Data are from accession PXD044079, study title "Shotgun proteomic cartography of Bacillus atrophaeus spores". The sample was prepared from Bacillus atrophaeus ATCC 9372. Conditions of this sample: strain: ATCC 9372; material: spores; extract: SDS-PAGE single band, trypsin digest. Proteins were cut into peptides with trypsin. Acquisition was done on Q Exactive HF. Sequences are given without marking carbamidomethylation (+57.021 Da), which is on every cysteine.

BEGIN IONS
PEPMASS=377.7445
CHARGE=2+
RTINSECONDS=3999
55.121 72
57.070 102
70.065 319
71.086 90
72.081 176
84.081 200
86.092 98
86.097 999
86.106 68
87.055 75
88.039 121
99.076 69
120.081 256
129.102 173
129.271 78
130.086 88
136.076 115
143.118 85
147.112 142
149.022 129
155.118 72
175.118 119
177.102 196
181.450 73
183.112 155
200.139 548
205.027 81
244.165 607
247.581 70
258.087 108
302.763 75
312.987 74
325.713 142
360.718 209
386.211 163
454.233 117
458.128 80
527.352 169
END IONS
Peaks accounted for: 70.065 (Imm-P), 84.081 (Imm-K-NH3), 86.097 (Imm-L/I), 87.055 (a1+), 129.102 (y1-H2O+), 130.086 (y1-NH3+), 147.112 (y1+), 200.139 (a2+), 244.165 (y2+), 527.352 (y5+)
Matches:
  NLGLLPK, probability 0.90
Formula: C35H63N9O9 | Monoisotopic mass: 753.4749 Da | Error: -0.6 ppm | Bond coverage: 3 of 6 | Protein match: TIGR01741 family protein (BATR1942_00955, A0ABN3Z5G2) | Protein positions: 136-142 | Protein's organism: Bacillus atrophaeus | Measured neutral mass: 753.474 Da